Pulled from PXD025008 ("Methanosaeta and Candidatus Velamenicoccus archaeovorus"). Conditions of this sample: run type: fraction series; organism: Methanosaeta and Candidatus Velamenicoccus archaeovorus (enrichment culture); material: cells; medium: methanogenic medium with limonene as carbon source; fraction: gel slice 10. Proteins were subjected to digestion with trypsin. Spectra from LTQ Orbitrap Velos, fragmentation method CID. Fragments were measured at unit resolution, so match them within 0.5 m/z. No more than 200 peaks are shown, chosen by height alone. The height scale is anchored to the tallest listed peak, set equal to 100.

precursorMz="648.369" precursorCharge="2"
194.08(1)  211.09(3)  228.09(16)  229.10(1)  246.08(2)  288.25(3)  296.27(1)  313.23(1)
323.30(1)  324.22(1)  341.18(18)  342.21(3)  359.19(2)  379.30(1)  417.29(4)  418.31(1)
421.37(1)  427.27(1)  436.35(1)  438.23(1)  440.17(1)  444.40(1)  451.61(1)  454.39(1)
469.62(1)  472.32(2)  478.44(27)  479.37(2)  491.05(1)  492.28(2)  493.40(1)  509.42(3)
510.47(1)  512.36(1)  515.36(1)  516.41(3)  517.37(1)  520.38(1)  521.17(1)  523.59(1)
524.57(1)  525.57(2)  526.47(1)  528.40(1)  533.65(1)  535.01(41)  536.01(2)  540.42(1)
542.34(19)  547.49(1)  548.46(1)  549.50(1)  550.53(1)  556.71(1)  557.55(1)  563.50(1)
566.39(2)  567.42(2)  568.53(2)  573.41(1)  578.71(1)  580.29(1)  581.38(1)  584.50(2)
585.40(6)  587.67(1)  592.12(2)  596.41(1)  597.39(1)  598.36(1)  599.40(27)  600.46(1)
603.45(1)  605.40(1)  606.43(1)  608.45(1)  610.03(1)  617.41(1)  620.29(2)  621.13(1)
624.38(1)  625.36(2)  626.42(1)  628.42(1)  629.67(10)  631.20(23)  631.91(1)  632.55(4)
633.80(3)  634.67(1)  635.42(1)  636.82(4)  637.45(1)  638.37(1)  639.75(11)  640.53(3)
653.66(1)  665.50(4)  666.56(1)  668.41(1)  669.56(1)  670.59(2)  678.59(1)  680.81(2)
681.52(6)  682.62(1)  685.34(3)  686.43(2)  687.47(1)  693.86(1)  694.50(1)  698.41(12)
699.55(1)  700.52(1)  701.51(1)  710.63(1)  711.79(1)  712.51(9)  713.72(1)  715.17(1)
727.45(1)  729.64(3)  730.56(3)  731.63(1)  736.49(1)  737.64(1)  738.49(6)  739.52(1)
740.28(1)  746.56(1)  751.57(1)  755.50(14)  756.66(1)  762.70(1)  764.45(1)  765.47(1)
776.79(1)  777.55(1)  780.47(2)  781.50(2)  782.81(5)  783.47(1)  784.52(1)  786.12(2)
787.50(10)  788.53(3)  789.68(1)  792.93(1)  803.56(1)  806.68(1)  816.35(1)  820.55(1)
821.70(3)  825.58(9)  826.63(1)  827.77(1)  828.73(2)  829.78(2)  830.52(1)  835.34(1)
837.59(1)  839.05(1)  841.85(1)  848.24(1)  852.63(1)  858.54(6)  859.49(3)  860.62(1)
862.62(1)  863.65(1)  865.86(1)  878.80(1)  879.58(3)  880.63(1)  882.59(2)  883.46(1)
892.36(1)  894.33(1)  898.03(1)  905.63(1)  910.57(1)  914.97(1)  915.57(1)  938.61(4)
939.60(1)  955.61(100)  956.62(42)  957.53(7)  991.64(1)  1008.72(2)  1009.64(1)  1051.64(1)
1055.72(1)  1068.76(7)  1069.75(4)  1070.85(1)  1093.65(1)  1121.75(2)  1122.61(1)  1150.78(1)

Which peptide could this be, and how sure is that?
{"LNLPAGVDVEIR": "99%"}

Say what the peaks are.
211.09 b2-17, 228.09 b2, 288.25 y2, 341.18 b3, 417.29 y3, 418.31 y3 iso1, 478.44 y9^2+, 509.42 b5, 510.47 b5 iso1, 516.41 y4, 517.37 y4 iso1, 535.01 y10^2+, 592.12 y11^2+, 631.20 y5, 639.75 parent-18^2+, 665.50 b7, 666.56 b7 iso1, 712.51 y6-18, 780.47 b8, 787.50 y7, 788.53 y7 iso1, 858.54 y8, 859.49 y8 iso1, 879.58 b9, 880.63 b9 iso1, 938.61 y9-17, 939.60 y9-17 iso1, 955.61 y9, 956.62 y9 iso1, 1008.72 b10, 1009.64 b10 iso1, 1068.76 y10, 1069.75 y10 iso1

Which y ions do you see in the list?
y2, y3, y4, y5, y7, y8, y9, y10 and y11.